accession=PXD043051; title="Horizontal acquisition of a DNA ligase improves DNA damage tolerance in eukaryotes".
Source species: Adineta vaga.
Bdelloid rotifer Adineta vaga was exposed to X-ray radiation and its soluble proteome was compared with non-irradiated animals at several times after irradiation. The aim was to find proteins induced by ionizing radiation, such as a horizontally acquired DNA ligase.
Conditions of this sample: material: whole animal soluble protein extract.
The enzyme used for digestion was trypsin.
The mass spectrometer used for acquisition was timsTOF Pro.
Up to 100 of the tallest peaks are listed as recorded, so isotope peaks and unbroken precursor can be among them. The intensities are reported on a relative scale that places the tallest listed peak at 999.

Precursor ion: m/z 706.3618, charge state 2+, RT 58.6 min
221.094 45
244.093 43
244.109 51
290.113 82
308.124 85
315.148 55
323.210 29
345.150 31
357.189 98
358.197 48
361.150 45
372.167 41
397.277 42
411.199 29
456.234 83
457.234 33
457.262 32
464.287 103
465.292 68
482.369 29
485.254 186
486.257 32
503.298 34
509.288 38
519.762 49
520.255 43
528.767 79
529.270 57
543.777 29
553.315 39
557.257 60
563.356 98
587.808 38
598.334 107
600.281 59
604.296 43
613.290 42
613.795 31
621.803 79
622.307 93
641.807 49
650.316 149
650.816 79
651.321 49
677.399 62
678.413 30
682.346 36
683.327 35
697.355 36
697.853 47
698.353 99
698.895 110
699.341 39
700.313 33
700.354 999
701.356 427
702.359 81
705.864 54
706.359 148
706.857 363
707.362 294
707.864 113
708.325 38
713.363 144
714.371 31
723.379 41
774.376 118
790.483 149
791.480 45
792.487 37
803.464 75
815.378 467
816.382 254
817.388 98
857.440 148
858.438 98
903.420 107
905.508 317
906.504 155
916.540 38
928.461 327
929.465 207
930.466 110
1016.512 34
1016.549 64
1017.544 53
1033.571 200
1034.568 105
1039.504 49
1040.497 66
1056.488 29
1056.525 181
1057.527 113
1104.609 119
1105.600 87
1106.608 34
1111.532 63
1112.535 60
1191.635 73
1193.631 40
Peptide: GYSAQDLNVGFLK
ID confidence: more likely than not, 80%
Not ruled out: GYSAQDLNVGFIK - less likely, 20%
Leucine and isoleucine cannot be told apart here.
Annotation for the first candidate:
m/z 905.508: y(8)
m/z 1033.571: y(9)
m/z 906.504: y(8)+i
m/z 790.483: y(7)
m/z 1104.609: y(10)
m/z 1034.568: y(9)+i
m/z 464.287: y(4)
m/z 563.356: y(5)
m/z 308.124: b(3)
m/z 290.113: b(3)-H2O
m/z 1191.635: y(11)
m/z 465.292: y(4)+i
m/z 1016.549: y(9)-NH3
m/z 677.399: y(6)
m/z 1017.544: y(9)-NH3+i
m/z 697.853: p-NH3^2
m/z 361.150: b(4)-H2O
m/z 791.480: y(7)+i
m/z 221.094: b(2)
m/z 587.808: y(11)-NH3^2
m/z 792.487: y(7)+2i
m/z 697.355: p-H2O^2
Looks chimeric with: LGWQIDPFGHSR/2 at m/z 706.86, with y(4) 456.234, b(4) 485.254, b(5) 598.334, y(6) 700.354, b(6) 713.363, y(7) 815.378, y(8) 928.461, y(9) 1056.525